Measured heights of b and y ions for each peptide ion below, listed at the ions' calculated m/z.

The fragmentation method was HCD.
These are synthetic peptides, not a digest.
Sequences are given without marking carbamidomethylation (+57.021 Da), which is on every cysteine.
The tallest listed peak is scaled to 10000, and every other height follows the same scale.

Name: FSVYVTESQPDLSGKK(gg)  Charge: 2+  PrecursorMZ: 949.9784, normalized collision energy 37
235.1077 = 1899 <b2> / 261.1557 = 3301 <y1> / 334.1761 = 1500 <b3> / 389.2507 = 2400 <y2> / 446.2722 = 4600 <y3> /
497.2395 = 900 <b4> / 533.3042 = 4399 <y4> / 646.3882 = 2400 <y5> / 761.4152 = 400 <y6> / 858.4680 = 10000 <y7> /
1073.5586 = 2400 <y9> / 1202.6012 = 1200 <y10> / 1303.6488 = 2500 <y11> / 1402.7173 = 700 <y12> / 1565.7805 = 500 <y13>

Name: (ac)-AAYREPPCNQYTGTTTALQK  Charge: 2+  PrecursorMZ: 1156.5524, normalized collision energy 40
147.1128 = 2000 <y1> / 185.0921 = 3000 <b2> / 275.1714 = 2400 <y2> / 348.1554 = 1300 <b3> / 388.2554 = 1899 <y3> /
459.2926 = 1100 <y4> / 504.2565 = 6802 <b4> / 560.3402 = 900 <y5> / 615.2720 = 3999 <b10++> / 633.2991 = 10000 <b5> /
730.3519 = 3601 <b6> / 747.3275 = 500 <b12++> / 987.4353 = 2900 <b8> / 1101.4781 = 2600 <b9> / 1229.5367 = 3401 <b10> /
1392.6001 = 1400 <b11> / 1493.6478 = 1000 <b12>

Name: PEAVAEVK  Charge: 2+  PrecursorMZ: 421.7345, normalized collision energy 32
147.1128 = 8257 <y1> / 227.1026 = 8257 <b2> / 246.1812 = 9534 <y2> / 298.1397 = 6513 <b3> / 375.2238 = 1279 <y3> /
397.2082 = 2325 <b4> / 446.2609 = 4072 <y4> / 468.2453 = 1628 <b5> / 545.3293 = 2442 <y5> / 597.2878 = 2442 <b6> /
616.3665 = 10000 <y6> / 745.4091 = 9069 <y7>